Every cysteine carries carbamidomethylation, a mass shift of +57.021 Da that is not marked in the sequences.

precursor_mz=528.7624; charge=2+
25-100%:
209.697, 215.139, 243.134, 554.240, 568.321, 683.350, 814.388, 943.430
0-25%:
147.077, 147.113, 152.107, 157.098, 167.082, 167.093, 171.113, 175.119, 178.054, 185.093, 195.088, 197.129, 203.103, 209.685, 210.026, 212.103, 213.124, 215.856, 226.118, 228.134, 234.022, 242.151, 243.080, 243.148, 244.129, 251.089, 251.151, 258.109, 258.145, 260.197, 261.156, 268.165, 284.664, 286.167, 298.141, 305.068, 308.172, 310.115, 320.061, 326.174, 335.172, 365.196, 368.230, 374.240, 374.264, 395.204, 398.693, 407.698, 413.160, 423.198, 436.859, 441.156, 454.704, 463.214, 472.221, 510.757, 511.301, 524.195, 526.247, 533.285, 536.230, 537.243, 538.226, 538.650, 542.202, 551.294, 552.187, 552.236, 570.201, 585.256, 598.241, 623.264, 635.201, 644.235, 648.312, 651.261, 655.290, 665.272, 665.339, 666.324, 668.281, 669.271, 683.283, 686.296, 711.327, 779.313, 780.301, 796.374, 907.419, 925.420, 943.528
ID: LEMDGHLNK (prob. 0.99)
PTMs: none
Calculated monoisotopic mass: 1055.5070 Da
Bonds covered: 8 of 8
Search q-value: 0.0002
Species: Mus musculus
Precursor neutral mass: 1055.510 Da
Peak annotations:
- y1+, 147.113
- internal-GH-CO, 167.093
- internal-GH, 195.088
- a2+, 215.139
- internal-LN, 228.134
- b2+, 243.134
- y2-H2O+, 243.148
- y2-NH3+, 244.129
- internal-HL, 251.151
- y2+, 261.156
- y5++, 284.664
- internal-GHL, 308.172
- internal-DGH, 310.115
- internal-HLN, 365.196
- y3+, 374.240
- y7++, 407.698
- internal-DGHL, 423.198
- internal-MDGH, 441.156
- y8-H2O++, 463.214
- y8++, 472.221
- y4+, 511.301
- y5-NH3+, 551.294
- y5+, 568.321
- a6+, 655.290
- b6-H2O+, 665.272
- y6-H2O+, 665.339
- y6-NH3+, 666.324
- b6+, 683.283
- y6+, 683.350
- b7+, 796.374
- y7+, 814.388
- y8-H2O+, 925.420
- y8+, 943.430

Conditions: In terms of species, the sample is from Mus musculus. Conditions of this sample: material: cerebrospinal fluid. Protein cleavage by trypsin. Note that the data were acquired on Q Exactive HF with HCD fragmentation.